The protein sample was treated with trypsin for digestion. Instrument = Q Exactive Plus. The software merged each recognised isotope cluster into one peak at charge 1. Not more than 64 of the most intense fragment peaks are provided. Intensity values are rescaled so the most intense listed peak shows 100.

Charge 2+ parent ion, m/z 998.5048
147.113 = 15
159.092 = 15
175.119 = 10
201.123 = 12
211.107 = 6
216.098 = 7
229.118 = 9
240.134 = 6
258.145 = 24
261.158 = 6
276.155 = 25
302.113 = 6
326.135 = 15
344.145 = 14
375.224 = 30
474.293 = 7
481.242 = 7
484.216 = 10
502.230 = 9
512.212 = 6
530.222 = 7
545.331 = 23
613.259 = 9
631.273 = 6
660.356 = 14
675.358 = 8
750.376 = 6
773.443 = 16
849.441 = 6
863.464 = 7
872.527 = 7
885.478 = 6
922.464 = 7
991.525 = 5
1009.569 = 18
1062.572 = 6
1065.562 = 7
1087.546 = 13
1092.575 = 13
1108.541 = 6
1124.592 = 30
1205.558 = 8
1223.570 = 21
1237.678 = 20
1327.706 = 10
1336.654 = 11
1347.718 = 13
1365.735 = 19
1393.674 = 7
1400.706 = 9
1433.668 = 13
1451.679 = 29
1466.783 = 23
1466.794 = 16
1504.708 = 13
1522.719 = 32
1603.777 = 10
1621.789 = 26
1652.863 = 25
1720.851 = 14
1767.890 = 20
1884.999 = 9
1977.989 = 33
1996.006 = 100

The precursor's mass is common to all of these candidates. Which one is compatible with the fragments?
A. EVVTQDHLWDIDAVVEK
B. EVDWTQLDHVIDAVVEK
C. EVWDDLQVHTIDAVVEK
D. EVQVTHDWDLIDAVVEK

B
b and y ions with a match: 17 for A, 24 for B, 17 for C and 15 for D.

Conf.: 99%
Peak assignments:
147.113: y1
159.092: imm(W)
201.123: a2
211.107: b2-H2O
229.118: b2
258.145: y2-H2O
276.155: y2
302.113: internal-DW
326.135: b3-H2O
344.145: b3
375.224: y3
474.293: y4
502.230: a4
512.212: b4-H2O
530.222: b4
545.331: y5
613.259: b5-H2O
631.273: b5
660.356: y6
773.443: y7
1009.569: y9
1124.592: y10
1205.558: b10-H2O
1223.570: b10
1237.678: y11
1336.654: b11
1347.718: y12-H2O
1365.735: y12
1433.668: b12-H2O
1451.679: b12
1466.783: y13
1504.708: b13-H2O
1522.719: b13
1603.777: b14-H2O
1621.789: b14
1652.863: y14
1720.851: b15
1767.890: y15
1996.006: parent